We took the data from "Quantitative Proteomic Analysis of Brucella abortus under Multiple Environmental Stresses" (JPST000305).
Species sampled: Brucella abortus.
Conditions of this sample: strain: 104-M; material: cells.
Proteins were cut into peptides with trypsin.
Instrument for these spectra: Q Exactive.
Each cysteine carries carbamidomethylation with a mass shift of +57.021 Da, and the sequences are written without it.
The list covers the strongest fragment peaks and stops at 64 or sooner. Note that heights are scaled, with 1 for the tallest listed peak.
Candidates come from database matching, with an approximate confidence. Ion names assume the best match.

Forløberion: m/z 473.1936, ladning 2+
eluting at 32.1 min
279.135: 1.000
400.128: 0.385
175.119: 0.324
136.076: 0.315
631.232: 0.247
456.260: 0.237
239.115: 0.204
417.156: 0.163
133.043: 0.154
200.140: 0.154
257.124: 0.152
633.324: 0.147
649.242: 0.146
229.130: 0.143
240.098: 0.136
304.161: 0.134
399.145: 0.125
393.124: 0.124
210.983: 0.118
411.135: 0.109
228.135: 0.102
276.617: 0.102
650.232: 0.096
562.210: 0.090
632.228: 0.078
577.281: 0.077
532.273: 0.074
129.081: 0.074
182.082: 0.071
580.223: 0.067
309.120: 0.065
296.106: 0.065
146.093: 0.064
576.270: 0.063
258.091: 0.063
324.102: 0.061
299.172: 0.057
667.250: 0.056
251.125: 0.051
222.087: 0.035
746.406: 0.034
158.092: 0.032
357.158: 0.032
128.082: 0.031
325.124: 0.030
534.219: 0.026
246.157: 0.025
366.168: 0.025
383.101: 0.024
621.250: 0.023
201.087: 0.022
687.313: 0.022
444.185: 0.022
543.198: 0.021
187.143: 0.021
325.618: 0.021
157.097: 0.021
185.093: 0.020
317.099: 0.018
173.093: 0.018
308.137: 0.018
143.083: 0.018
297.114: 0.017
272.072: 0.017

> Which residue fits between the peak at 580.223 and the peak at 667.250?
The two peaks differ by 87.027; this matches serine (S), residue mass 87.032.

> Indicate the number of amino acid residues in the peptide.
A total of 7 residues.

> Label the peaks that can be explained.
182.082,y(1) +Y
279.135,y(2) +P
366.168,y(3) +S
257.124,b(2) +QQ
417.156,b(3) +C
580.223,b(4) +Y
667.250,b(5) +S
239.115,b(2)-H2O
240.098,b(2)-NH3
399.145,b(3)-H2O
400.128,b(3)-NH3
562.210,b(4)-H2O
649.242,b(5)-H2O
650.232,b(5)-NH3
229.130,a(2)
157.097,internal SP-CO
185.093,internal SP
296.106,internal CY-CO
324.102,internal CY
393.124,internal CYS-H2O
411.135,internal CYS
133.043,C(cam) immonium
136.076,Y immonium

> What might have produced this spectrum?
#1 QQCYSPY (very high)

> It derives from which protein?
Lectin-like protein BA14k (BruAb2_0637, Q577Y6), residues 160 to 166.

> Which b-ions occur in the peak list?
b2, b3, b4 and b5.

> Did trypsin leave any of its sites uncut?
None present.

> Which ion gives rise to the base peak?
m/z 279.135 is labelled y(2), which refers to the last 2 residues (PY), charge 1+.